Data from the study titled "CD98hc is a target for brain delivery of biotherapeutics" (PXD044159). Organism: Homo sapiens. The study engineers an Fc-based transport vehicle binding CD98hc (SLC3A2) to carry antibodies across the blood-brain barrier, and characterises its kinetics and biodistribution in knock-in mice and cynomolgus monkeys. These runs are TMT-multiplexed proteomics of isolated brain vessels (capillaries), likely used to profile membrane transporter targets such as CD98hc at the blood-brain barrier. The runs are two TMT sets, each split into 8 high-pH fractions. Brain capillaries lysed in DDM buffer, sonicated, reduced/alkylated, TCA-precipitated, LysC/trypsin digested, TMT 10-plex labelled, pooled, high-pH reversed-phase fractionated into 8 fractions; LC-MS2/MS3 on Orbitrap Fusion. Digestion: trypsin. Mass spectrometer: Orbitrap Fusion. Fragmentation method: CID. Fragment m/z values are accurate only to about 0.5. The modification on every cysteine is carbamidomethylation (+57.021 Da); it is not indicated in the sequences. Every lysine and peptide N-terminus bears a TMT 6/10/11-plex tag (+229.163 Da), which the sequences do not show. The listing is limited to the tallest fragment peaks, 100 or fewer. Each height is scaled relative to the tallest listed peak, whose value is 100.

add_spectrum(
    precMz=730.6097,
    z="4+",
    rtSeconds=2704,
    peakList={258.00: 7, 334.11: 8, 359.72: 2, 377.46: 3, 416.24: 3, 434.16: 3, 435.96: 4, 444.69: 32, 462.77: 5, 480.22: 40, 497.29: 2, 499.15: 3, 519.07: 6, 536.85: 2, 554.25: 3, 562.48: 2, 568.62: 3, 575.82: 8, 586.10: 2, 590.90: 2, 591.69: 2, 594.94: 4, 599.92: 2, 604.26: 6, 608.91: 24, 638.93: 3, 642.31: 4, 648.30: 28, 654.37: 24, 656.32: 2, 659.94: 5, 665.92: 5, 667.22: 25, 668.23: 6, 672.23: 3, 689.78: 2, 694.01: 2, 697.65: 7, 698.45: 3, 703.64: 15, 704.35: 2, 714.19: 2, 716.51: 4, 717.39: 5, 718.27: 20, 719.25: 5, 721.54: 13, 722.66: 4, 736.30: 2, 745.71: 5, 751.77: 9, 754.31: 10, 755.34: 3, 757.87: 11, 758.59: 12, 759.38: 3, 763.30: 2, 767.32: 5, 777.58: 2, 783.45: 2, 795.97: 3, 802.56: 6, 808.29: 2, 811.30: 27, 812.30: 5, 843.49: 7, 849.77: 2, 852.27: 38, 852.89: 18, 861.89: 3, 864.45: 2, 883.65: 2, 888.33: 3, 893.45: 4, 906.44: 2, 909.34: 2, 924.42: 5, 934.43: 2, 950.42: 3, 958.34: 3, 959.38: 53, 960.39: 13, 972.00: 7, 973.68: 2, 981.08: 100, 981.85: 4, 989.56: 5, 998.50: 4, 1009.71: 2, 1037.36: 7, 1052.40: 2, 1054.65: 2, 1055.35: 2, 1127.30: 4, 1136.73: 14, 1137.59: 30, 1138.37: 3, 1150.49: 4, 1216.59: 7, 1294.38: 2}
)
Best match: GFP(+15.99)GNP(+15.99)GAP(+15.99)GSP(+15.99)GPAGQQGAIGSP(+15.99)GPAGPR
Confidence: favoured
Neutral mass: 2918.410 Da
Labelled peaks:
y7++: 334.11
b2: 434.16
b7++: 444.69
b8++ or y5-NH3: 480.22
y6: 554.25
b4: 604.26
b11++: 608.91
y7: 667.22
y7 isotope: 668.23
b5: 718.27
b5 isotope: 719.25
y8: 754.31
y8 isotope: 755.34
y17-H2O++: 758.59
y17++: 767.32
y18++: 795.97
y9: 811.30
y9 isotope: 812.30
y19++: 852.27
b7: 888.33
b18++: 934.43
b8: 959.38
b8 isotope: 960.39
y22++: 981.08
b20++: 998.50
b11: 1216.59